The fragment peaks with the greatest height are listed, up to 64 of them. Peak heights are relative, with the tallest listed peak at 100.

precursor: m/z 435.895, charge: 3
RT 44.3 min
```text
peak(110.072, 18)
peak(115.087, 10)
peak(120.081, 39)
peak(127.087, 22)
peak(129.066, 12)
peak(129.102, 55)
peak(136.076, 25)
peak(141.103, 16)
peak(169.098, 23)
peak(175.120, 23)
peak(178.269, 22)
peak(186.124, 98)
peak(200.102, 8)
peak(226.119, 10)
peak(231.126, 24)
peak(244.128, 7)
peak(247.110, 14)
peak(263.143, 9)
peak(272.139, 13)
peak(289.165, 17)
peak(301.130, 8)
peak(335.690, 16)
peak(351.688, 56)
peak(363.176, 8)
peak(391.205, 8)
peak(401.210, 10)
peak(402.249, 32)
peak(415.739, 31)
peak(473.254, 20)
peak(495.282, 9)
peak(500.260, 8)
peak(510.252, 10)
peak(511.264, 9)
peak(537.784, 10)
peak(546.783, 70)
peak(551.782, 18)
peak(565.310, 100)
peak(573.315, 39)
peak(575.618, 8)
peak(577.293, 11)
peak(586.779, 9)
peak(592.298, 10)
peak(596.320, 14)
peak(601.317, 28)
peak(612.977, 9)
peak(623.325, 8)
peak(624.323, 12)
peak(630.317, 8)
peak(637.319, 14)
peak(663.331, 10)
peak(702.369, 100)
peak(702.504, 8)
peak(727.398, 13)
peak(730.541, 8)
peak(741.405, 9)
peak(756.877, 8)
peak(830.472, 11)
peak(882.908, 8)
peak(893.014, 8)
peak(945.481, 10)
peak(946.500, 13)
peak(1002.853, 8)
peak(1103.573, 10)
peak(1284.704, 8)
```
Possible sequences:
  NVFDKHYINR (99%)
Formula: C59H88N18O16; Matched intensity: 55%; Bonds covered: 9 of 9; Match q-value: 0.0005; Protein's organism: Homo sapiens; Precursor neutral mass: 1304.663 Da
Annotation: 110.072 is H immonium; 120.081 is F immonium; 136.076 is Y immonium; 175.120 is y1; 186.124 is a2; 272.139 is y2-NH3; 289.165 is y2; 301.130 is int. HY; 351.688 is y5++; 402.249 is y3; 415.739 is y6++; 473.254 is y7++; 500.260 is b8-H2O++; 537.784 is y8-H2O++; 546.783 is y8++; 565.310 is y4; 596.320 is y9++; 702.369 is y5; 830.472 is y6; 945.481 is y7

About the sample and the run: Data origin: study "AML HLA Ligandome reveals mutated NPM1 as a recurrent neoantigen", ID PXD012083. Sample source (organism): Homo sapiens. Cell lysis, HLA class I capture with W6/32 or HLA-DR capture with L243 on Protein A Sepharose, acetic acid elution, MWCO filtration, C18 StageTip desalting; nanoLC-MS/MS on in-house C18 columns, Orbitrap Elite (patients) or Fusion Lumos (cell lines). Sample details: clinical group: acute myeloid leukemia; extract: HLA-bound peptides (immunoprecipitation). Digestion protocol: none (no protease). Fragmentation type: HCD.